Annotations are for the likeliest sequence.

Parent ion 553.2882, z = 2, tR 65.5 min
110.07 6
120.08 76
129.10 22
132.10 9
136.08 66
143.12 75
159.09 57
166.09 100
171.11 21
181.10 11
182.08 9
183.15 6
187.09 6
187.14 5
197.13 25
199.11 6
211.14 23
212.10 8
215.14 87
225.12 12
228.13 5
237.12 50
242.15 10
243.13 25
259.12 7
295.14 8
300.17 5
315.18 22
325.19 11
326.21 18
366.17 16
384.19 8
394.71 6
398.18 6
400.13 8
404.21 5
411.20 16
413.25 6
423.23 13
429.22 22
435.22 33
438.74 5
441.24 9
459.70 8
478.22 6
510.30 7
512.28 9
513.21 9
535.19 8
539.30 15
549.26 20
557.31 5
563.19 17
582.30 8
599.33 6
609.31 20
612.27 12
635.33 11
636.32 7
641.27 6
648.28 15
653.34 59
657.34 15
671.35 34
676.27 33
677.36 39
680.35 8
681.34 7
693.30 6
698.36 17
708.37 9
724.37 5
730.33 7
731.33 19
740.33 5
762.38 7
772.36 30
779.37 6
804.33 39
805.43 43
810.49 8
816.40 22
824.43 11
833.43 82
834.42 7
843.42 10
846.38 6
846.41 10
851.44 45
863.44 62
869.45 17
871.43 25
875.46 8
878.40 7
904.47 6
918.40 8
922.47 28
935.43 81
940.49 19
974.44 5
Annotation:
  166.09 y1 +F
  237.12 y2 +A
  435.22 y4 +PT
  549.26 y5 +N
  677.36 y6 +K
  863.44 y7 +W
  243.13 b2 +EL
  557.31 b4 +WK
  671.35 b5 +N
  869.45 b7 +PT
  940.49 b8 +A
  846.41 y7-NH3
  225.12 b2-H2O
  411.20 b3-H2O
  539.30 b4-H2O
  653.34 b5-H2O
  851.44 b7-H2O
  922.47 b8-H2O
  215.14 a2
  171.11 int. PT-CO
  181.10 int. PT-H2O
  199.11 int. PT
  212.10 int. NP
  300.17 int. LW
  315.18 int. WK
  384.19 int. NPTA
  429.22 int. WKN
  441.24 int. KNPT
  120.08 imm(F)
  159.09 imm(W)
Top hit: ELWKNPTAF
Match probability: 99%
PTMs: none; Elemental formula: C53H76N12O14; Calculated mass: 1104.5604 Da; Mass error: +1.3 ppm; Backbone bonds with an ion: 6 of 8; From protein: Ubiquitin-conjugating enzyme E2 C (UBE2C, O00762); Residues: 154-162

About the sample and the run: Conditions of this sample: organism: Homo sapiens infected with Mycobacterium bovis BCG; strain: THP-1; material: macrophage-like cells (PMA-differentiated); treatment: infection with BCG-GFP; extract: HLA class I-bound peptides (W6/32 immunoprecipitation); fraction: pooled odd HPLC fractions. Enzyme field: none; sample not digested. Instrument for these spectra: Orbitrap Fusion Lumos.